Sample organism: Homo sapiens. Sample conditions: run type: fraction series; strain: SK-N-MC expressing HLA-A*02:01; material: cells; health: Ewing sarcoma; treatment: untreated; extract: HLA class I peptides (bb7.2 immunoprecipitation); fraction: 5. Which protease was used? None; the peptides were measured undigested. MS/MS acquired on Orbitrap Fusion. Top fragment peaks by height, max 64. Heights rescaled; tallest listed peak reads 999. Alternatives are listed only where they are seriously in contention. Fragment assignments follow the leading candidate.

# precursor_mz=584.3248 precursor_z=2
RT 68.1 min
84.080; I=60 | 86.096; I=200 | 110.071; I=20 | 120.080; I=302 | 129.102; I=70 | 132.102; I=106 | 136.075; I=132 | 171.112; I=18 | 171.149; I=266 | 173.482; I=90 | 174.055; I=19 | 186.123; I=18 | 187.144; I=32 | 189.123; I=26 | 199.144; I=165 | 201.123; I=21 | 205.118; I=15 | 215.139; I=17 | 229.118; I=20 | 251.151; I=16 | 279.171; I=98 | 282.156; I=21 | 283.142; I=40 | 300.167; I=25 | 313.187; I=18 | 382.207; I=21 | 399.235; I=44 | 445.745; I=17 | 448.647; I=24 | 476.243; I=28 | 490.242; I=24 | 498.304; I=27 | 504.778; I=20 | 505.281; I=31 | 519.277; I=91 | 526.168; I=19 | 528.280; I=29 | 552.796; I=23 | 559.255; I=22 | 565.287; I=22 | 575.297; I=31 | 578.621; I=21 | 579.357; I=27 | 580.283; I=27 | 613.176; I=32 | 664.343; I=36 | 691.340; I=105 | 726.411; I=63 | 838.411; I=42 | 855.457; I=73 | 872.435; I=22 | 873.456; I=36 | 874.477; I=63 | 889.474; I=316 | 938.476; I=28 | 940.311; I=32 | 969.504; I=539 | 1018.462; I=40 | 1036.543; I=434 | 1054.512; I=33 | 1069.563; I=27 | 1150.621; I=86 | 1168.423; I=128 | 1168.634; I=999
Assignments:
  132.102 y1 +L
  279.171 y2 +F
  855.457 y7
  969.504 y8 +N
  199.144 b2 +VV
  313.187 b3 +N
  498.304 b5 +GK
  726.411 b7 +VE
  889.474 b8 +Y
  1036.543 b9 +F
  476.243 y8-18^2+
  579.357 b6-18
  171.149 a2
  186.123 internal GK
  201.123 internal VE-28
  229.118 internal VE
  300.167 internal NGK
  399.235 internal VNGK
  84.080 immonium K-17
  86.096 immonium L/I
  120.080 immonium F
  136.075 immonium Y
Likeliest peptide: VVNGKVEYFL (0.99)
Mods: none
Mass error: +1.3 ppm
Cleavages seen: 6 of 9
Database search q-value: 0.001
From protein: Chromobox protein homolog 3 (CBX3, Q13185)
Residues: 40-49
Taxon: Homo sapiens
Order not fixed by the main ion series: G4-K5, V6-E7